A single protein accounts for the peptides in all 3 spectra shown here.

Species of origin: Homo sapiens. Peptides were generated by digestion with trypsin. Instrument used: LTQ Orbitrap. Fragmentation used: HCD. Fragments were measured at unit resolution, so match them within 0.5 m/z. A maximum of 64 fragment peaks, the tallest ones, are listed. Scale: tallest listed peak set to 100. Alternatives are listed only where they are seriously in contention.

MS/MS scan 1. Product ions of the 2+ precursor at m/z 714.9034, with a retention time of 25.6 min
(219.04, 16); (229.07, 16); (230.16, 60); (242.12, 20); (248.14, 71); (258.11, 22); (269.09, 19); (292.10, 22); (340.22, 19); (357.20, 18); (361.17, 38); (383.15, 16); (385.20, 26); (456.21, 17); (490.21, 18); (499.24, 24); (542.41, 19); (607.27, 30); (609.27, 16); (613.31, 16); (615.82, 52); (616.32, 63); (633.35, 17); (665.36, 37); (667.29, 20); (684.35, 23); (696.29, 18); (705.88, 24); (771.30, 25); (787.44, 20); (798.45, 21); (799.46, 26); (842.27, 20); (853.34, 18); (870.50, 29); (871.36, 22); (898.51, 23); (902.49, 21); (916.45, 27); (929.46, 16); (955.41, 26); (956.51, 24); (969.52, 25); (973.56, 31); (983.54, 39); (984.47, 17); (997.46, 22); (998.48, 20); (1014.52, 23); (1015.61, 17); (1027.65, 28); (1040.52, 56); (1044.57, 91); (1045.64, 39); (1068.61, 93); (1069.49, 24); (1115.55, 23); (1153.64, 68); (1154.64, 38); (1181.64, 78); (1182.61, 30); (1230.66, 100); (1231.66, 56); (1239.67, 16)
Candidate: VVWAADRQAALTK, confident, 99%
Fragment matches: 230.16 [y2-H2O]; 248.14 [y2]; 357.20 [a3]; 361.17 [y3]; 385.20 [b3]; 456.21 [b4]; 499.24 [a5 or b9++]; 613.31 [y6-H2O]; 616.32 [y11++]; 665.36 [y12++]; 705.88 [prec-H2O++]; 787.44 [y7]; 798.45 [b7]; 898.51 [a8]; 902.49 [y8]; 969.52 [a9]; 973.56 [y9]; 997.46 [b9]; 1044.57 [y10]; 1045.64 [y10 M+1]; 1068.61 [b10]; 1069.49 [b10 M+1]; 1181.64 [b11]; 1182.61 [b11 M+1]; 1230.66 [y11]; 1231.66 [y11 M+1]

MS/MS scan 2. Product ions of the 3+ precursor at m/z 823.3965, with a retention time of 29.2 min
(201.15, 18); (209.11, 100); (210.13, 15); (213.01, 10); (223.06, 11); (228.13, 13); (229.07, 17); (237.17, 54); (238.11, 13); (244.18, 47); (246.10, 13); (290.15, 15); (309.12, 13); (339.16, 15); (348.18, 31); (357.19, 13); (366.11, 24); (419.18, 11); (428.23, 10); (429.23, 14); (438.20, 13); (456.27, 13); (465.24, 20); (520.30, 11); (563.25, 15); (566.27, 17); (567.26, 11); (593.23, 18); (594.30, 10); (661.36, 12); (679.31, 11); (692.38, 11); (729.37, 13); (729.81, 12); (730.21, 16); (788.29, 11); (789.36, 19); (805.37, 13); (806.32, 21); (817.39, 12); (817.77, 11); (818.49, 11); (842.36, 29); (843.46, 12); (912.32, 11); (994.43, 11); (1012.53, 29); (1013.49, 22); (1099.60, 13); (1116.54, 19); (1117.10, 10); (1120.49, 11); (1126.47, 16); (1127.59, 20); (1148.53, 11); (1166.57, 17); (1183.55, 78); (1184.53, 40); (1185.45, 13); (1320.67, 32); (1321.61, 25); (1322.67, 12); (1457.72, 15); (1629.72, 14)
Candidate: HVEVQVFGDHHGNAVYLFERD, confident, 99%
Fragment matches: 209.11 [a2]; 237.17 [b2]; 290.15 [y2]; 348.18 [b3-H2O]; 366.11 [b3]; 419.18 [y3]; 429.23 [b11+++]; 465.24 [b4]; 566.27 [y4]; 593.23 [b5 or y15+++]; 679.31 [y5]; 692.38 [b6]; 729.81 [y12++]; 805.37 [b15-NH3++ or b15-H2O++]; 806.32 [y14-H2O++]; 817.39 [prec-H2O+++]; 842.36 [y6]; 843.46 [y6 M+1]; 994.43 [b9-NH3 or y8-H2O]; 1012.53 [y8]; 1013.49 [y8 M+1]; 1116.54 [y19++]; 1126.47 [y9]; 1148.53 [b10]; 1183.55 [y10]; 1184.53 [y10 M+1]; 1320.67 [y11]; 1321.61 [y11 M+1]; 1457.72 [y12]; 1629.72 [y14]

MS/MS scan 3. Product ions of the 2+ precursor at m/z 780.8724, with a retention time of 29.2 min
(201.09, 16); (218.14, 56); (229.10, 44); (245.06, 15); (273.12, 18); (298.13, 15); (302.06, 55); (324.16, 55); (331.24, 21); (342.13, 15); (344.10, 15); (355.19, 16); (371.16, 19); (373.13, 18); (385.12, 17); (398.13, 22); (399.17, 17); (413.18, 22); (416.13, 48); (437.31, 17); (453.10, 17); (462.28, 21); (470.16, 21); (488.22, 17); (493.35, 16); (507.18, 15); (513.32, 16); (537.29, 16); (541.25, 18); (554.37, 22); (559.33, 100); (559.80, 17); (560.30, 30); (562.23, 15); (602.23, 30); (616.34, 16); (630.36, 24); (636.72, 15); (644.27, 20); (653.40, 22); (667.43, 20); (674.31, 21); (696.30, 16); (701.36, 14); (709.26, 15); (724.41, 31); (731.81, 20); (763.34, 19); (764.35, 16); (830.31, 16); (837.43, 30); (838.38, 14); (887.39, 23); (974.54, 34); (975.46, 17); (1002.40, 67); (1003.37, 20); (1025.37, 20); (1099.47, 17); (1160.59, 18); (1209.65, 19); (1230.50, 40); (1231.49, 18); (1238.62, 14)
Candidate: GDEVSVHYDPMIAK, confident, 99%
Fragment matches: 201.09 [y2-NH3]; 218.14 [y2]; 302.06 [b3]; 331.24 [y3]; 373.13 [a4]; 462.28 [y4]; 470.16 [b5-H2O]; 488.22 [b5]; 537.29 [y9++]; 541.25 [y5-H2O or b10-H2O++]; 559.33 [y5]; 630.36 [y11++]; 674.31 [y6]; 696.30 [a7]; 724.41 [b7]; 837.43 [y7]; 838.38 [y7 M+1]; 887.39 [b8]; 974.54 [y8]; 975.46 [y8 M+1]; 1002.40 [b9]; 1003.37 [b9 M+1]; 1099.47 [b10]; 1160.59 [y10]; 1230.50 [b11]; 1231.49 [b11 M+1]

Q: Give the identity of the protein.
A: Methylcrotonoyl-CoA carboxylase subunit alpha, mitochondrial (MCCC1, Q96RQ3).

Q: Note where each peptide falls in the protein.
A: HVEVQVFGDHHGNAVYLFERD (255-275), GDEVSVHYDPMIAK (423-436), VVWAADRQAALTK (438-450).

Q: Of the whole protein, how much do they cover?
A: 7% of the protein: 48 of 725 residues.